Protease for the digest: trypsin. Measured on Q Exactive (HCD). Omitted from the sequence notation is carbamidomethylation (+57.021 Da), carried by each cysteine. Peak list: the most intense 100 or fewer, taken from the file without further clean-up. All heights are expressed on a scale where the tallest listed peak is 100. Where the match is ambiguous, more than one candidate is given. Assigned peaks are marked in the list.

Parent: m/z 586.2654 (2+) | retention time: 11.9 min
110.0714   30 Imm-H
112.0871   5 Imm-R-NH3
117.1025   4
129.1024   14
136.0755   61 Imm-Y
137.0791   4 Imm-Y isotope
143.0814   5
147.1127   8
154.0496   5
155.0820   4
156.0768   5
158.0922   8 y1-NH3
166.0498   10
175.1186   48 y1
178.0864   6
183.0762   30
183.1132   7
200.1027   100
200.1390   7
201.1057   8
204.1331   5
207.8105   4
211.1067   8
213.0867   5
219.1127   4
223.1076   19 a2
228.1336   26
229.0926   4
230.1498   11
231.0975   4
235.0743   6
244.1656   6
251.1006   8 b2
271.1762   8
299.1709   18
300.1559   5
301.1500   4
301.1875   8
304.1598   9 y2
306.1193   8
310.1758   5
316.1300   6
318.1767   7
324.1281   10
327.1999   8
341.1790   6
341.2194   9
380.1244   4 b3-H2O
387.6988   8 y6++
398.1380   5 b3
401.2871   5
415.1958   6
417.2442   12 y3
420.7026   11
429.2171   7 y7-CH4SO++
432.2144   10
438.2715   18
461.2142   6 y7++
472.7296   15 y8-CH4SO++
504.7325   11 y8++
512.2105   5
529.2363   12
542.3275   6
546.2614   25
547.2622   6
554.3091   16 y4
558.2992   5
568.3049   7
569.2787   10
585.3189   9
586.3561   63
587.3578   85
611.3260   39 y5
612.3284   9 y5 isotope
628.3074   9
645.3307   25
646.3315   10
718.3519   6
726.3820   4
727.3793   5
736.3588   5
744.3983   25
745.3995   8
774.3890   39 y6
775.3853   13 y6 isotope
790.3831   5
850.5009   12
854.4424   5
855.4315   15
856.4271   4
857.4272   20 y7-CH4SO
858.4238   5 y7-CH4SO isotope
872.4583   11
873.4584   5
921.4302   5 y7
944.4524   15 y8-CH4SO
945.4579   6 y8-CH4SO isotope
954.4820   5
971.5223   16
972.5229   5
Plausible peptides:
- YSM[+15.9949]YGHIER: 99%
Monoisotopic mass: 1170.5128 Da
Precursor mass error: +2.9 ppm
Explained intensity: 33%
Bond coverage: 8 of 8
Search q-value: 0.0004
Peptide ends: one end was not made by the enzyme
Order not fixed by the main ion series: none